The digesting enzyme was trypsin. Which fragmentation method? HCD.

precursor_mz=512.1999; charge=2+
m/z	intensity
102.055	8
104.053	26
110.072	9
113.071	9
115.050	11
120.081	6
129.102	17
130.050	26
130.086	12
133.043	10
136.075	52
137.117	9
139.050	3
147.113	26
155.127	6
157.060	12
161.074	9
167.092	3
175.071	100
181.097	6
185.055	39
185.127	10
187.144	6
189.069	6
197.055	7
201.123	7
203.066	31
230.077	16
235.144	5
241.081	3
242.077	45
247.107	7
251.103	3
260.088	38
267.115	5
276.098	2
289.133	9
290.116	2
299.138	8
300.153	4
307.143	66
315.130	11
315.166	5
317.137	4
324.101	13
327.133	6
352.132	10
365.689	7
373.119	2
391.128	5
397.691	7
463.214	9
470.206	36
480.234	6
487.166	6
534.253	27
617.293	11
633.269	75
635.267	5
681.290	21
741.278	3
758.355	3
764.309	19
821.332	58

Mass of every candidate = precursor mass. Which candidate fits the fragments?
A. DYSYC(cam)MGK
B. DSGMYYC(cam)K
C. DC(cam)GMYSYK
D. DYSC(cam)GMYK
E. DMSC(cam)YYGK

Final answer: B, DSGMYYC(cam)K.

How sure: firm
Ions assigned: 147.113 y1; 307.143 y2; 470.206 y3; 633.269 y4; 317.137 y4++; 764.309 y5; 821.332 y6; 203.066 b2; 260.088 b3; 391.128 b4; 129.102 y1-H2O; 130.086 y1-NH3; 289.133 y2-H2O; 290.116 y2-NH3; 185.055 b2-H2O; 242.077 b3-H2O; 373.119 b4-H2O; 175.071 a2; 161.074 internal GM-CO; 189.069 internal GM; 276.098 internal SGM; 299.138 internal YY-CO; 324.101 internal YC(cam); 327.133 internal YY; 352.132 internal GMY; 487.166 internal YYC(cam); 104.053 Imm-M; 133.043 Imm-C(cam); 136.075 Imm-Y